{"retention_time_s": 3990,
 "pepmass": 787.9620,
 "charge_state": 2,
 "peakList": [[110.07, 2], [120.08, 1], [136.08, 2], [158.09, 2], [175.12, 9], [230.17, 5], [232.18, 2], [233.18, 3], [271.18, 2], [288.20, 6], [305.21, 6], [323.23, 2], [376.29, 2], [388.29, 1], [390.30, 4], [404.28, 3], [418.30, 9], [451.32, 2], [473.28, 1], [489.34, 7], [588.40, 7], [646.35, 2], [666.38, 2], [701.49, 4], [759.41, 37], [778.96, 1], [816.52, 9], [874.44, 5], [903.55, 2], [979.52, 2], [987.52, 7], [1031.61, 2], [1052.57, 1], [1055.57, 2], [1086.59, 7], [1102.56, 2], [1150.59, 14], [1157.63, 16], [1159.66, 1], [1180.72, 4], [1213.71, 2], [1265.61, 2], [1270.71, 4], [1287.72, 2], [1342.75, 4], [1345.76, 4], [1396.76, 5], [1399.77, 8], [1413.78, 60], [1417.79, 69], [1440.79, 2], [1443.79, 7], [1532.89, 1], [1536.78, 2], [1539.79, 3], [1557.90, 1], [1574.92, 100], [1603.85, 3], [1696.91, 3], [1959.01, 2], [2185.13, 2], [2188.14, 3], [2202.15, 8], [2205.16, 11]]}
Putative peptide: [TMTpro]-LAVLDSQAGQIR 99%
Molecular formula: C62[13C]7H120N18[15N]2O21
Theoretical neutral mass: 1573.9112 Da
Mass error: -1.1 ppm
Observed mass: 1573.909 Da
Residues the ladder does not order: none
Annotation:
- 158.09: y1-NH3
- 175.12: y1
- 271.18: y2-NH3
- 288.20: y2
- 305.21: whole tag
- 390.30: a1
- 418.30: b1
- 473.28: y4
- 489.34: b2
- 588.40: b3
- 701.49: b4
- 759.41: y7
- 778.96: parent-H2O^2
- 816.52: b5
- 874.44: y8
- 903.55: b6
- 987.52: y9
- 1031.61: b7
- 1086.59: y10
- 1157.63: y11
- 1159.66: b9
- 1287.72: b10
- 1574.92: parent
Another precursor seems to contribute: [TMTpro]-VFDK[TMTpro]DGNGYISAAELR (3+), giving y6 646.35, b3 666.38, y9 979.52, y11 1150.59, b5 1213.71, y12 1265.61

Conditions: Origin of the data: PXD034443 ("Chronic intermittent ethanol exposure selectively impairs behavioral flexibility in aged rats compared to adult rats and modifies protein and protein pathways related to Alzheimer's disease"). Biological source: Rattus norvegicus. Sample details: material: hippocampus; time: aged (70 weeks old at start); tmt mix: ethanol gavage and water gavage rats; fraction: 8. Digestion of the proteins employed trypsin. The instrument used was Q Exactive HF.